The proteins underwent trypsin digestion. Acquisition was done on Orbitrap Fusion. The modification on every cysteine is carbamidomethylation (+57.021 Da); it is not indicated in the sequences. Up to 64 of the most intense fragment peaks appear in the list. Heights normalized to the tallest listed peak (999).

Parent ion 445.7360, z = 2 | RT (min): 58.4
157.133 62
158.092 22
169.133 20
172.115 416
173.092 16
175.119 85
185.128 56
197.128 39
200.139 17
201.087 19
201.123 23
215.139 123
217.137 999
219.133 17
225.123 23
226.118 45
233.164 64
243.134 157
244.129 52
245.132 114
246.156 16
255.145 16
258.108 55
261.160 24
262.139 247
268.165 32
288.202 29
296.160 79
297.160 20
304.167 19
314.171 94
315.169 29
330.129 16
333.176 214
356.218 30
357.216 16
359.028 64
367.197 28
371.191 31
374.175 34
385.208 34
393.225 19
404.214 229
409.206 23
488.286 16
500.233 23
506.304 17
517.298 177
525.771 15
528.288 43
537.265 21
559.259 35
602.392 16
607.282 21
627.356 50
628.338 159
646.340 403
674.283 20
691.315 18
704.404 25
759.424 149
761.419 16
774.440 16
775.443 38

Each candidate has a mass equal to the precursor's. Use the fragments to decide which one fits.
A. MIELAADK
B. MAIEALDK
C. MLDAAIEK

A
Number of matched b and y ions: 8 for A, 2 for B and 3 for C.

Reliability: secure, 99%
Interpreted peaks: 262.14 [y2] | 333.18 [y3] | 404.21 [y4] | 517.30 [y5] | 646.34 [y6] | 759.42 [y7] | 245.13 [b2] | 374.18 [b3] | 244.13 [y2-H2O] | 315.17 [y3-H2O] | 217.14 [a2] | 157.13 [LA-CO internal] | 185.13 [LA internal] | 215.14 [IE-CO internal] | 225.12 [IE-H2O internal] | 243.13 [IE internal] | 258.11 [AAD internal] | 296.16 [ELA-H2O internal] | 314.17 [ELA internal] | 356.22 [IEL internal] | 371.19 [LAAD internal] | 385.21 [ELAA internal]